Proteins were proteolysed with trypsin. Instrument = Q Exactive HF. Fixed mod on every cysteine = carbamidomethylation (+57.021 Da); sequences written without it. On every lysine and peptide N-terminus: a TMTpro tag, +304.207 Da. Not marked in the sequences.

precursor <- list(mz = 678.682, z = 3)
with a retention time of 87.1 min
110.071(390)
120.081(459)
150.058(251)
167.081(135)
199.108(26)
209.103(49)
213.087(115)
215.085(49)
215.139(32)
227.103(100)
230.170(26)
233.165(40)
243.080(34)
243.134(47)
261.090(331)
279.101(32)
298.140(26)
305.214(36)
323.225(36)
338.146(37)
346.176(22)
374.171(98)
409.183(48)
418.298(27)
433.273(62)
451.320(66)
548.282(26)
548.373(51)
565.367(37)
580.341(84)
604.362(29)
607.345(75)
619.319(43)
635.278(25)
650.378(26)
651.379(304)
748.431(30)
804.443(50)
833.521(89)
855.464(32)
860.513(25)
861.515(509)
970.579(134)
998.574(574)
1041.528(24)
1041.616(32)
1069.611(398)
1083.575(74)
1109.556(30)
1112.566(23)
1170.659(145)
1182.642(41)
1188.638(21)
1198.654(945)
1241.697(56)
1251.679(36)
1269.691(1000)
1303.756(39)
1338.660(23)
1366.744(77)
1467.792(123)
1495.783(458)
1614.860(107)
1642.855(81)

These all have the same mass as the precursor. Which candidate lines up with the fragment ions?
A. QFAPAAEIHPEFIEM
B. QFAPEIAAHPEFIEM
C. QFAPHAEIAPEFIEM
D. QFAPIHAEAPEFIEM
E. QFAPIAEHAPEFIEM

Answer: D

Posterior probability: 99%
Fragment ions: 110.071: immonium H; 120.081: immonium F; 150.058: y1; 199.108: PE-CO internal; 209.103: HA internal; 215.139: IE-CO internal; 227.103: PE internal; 243.134: IE internal; 261.090: y2-H2O; 279.101: y2; 298.140: EAP internal; 305.214: cleaved tag; 338.146: HAE internal; 374.171: y3-H2O; 409.183: HAEA internal; 433.273: b1; 548.282: PIHAE internal; 580.341: b2; 619.319: PIHAEA internal; 651.379: b3; 748.431: b4; 833.521: a5; 861.515: b5; 970.579: a6; 998.574: b6; 1041.616: a7; 1069.611: b7; 1170.659: a8; 1198.654: b8; 1241.697: a9; 1251.679: b9-H2O; 1269.691: b9; 1366.744: b10; 1467.792: a11; 1495.783: b11; 1614.860: a12; 1642.855: b12